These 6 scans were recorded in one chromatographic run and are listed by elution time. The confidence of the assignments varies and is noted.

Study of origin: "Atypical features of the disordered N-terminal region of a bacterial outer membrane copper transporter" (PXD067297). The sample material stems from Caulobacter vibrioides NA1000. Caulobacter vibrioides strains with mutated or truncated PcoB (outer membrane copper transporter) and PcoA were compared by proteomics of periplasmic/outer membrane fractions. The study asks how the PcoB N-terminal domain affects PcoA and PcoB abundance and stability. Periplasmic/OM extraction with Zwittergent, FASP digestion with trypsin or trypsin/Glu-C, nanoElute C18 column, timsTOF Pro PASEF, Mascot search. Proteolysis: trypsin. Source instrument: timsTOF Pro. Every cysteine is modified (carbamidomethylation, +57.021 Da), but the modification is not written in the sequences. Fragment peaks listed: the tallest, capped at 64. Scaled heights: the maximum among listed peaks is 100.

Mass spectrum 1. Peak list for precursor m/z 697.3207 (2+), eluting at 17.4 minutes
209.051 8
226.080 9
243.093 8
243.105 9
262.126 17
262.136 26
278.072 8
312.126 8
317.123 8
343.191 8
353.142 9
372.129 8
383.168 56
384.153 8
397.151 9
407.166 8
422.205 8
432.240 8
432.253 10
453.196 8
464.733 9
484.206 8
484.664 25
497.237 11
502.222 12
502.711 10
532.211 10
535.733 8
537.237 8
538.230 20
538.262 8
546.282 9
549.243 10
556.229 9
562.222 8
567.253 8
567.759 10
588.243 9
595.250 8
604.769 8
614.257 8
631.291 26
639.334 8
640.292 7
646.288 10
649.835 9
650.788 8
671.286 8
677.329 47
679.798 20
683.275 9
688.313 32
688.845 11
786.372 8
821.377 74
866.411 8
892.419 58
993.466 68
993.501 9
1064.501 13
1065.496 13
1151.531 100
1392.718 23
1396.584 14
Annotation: 226.080 [b2-NH3] | 243.105 [b2] | 262.136 [y2] | 312.126 [b3-H2O] | 343.191 [y3-H2O] | 383.168 [b4-H2O] | 384.153 [b4-NH3] | 432.240 [y4] | 484.206 [b5-H2O] | 497.237 [y10 2+] | 502.222 [b5] | 546.282 [y5] | 556.229 [b6-NH3] | 567.253 [y12-H2O 2+] | 567.759 [y12-NH3 2+] | 631.291 [y13-H2O 2+] | 640.292 [y13 2+] | 677.329 [y6] | 688.313 [parent-H2O 2+] | 821.377 [y8] | 892.419 [y9] | 993.466 [y10] | 1064.501 [y11] | 1065.496 [y11 isotope] | 1151.531 [y12]
Candidate: NQSATAGSMNAVKD - 99%
Formula: C54H92N18O23S
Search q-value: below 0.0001
From protein: Flagellin FljM (fljM, O52529)
Residues: 54-67
Organism: Caulobacter vibrioides
Observed mass: 1392.627 Da

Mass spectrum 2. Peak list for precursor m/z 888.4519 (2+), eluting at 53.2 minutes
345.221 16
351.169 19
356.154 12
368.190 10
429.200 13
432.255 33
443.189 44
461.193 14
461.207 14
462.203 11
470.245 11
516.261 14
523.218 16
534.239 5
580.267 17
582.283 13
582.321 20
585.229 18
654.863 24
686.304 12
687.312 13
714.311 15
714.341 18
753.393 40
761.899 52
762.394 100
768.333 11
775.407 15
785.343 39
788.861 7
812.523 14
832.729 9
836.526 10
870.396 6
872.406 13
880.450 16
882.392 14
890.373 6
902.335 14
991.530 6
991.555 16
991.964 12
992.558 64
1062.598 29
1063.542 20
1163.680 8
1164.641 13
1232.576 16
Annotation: 345.221 [y3] | 351.169 [b4] | 432.255 [y4] | 582.321 [y11 2+] | 714.311 [b7] | 753.393 [y14-NH3 2+] | 761.899 [y14 2+] | 768.333 [b8-NH3] | 785.343 [b8] | 882.392 [b9] | 991.555 [y9] | 1062.598 [y10]
Candidate: N(-nh3)GVPFDTAPFTITSGIR - 70%
Observed mass: 1774.889 Da

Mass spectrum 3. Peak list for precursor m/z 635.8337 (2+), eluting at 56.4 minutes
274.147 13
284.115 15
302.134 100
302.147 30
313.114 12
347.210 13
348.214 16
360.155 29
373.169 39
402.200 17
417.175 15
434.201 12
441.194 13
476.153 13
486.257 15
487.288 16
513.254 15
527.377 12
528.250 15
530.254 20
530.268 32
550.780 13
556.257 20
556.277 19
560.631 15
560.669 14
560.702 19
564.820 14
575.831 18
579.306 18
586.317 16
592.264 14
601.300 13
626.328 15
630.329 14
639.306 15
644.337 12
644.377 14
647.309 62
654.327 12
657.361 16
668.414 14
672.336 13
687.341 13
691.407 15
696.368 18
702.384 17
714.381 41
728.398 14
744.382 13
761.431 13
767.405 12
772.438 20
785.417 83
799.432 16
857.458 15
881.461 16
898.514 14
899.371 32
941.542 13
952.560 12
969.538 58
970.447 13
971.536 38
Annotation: 302.134 [y3] | 302.147 [int GPF] | 360.155 [int PFD] | 373.169 [y4] | 417.175 [int GPFD] | 486.257 [y5] | 601.300 [b6] | 657.361 [int PFDLAL] | 696.368 [b7-H2O] | 714.381 [b7] | 767.405 [b8-H2O] | 785.417 [b8] | 898.514 [b9] | 941.542 [a10] | 969.538 [b10]
Candidate: ALGPFDLALAPGE - 70%
Observed mass: 1269.653 Da

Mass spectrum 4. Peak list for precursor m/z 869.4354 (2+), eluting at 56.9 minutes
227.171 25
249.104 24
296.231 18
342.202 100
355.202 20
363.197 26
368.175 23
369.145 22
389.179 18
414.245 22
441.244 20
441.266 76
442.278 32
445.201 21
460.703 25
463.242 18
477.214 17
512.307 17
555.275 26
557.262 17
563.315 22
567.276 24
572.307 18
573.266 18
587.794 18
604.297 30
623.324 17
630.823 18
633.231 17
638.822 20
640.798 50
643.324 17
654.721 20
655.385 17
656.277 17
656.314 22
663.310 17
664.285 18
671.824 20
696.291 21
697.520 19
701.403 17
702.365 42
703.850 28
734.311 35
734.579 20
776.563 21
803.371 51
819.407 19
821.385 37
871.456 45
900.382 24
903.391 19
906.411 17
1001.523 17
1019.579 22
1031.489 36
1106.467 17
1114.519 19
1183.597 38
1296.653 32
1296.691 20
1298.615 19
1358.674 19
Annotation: 227.171 [b2] | 249.104 [y2] | 342.202 [b3] | 441.266 [b4] | 463.242 [y4] | 477.214 [int PFTM] | 803.371 [y8-H2O] | 821.385 [y8] | 1358.674 [b13-H2O]
Candidate: IIDVPFTMADATTLTE - 70%
Observed mass: 1736.856 Da

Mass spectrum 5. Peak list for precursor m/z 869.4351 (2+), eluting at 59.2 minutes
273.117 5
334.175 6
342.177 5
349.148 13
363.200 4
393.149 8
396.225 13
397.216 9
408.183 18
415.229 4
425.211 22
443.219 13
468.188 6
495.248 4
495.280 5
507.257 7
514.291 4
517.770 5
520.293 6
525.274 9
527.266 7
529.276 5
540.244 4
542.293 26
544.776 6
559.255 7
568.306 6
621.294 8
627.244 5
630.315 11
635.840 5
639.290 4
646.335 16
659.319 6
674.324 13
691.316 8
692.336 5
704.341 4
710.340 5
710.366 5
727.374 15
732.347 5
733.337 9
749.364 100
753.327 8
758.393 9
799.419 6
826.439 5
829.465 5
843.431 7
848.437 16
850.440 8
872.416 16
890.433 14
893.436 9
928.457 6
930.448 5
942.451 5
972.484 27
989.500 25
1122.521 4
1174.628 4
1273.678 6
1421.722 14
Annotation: 334.175 [int AYV] | 349.148 [int NAY] | 396.225 [int PLAN] | 415.229 [a5] | 425.211 [b5-H2O] | 443.219 [b5] | 468.188 [y4] | 525.274 [b6-NH3] | 527.266 [int PLANM] | 542.293 [b6] | 710.340 [b8-NH3] | 727.374 [b8] | 732.347 [y7-NH3] | 749.364 [y7] | 848.437 [y8] | 872.416 [b9-H2O] | 890.433 [b9] | 972.484 [b10-NH3] | 989.500 [b10]
Candidate: GNATVVNAYVPLANMFG - 90%
Formula: C78H120N20O23S
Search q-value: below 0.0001
From protein: Elongation factor G (fusA, B8H414)
Residues: 638-654
Organism: Caulobacter vibrioides
Observed mass: 1736.856 Da

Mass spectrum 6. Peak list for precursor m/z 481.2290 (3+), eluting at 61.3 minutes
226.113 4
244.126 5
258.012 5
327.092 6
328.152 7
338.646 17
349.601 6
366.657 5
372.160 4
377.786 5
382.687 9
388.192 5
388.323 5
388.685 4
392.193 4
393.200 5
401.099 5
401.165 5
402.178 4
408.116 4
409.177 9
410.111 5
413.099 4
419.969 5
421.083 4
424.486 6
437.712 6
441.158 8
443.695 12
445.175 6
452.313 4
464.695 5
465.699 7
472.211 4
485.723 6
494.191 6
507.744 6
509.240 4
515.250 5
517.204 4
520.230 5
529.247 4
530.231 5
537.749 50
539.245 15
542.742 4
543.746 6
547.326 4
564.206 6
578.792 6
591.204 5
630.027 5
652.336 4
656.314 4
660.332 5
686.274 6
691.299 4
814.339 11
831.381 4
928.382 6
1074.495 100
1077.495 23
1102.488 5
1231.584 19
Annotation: nothing assigned
Candidate: unidentified
Observed mass: 1440.665 Da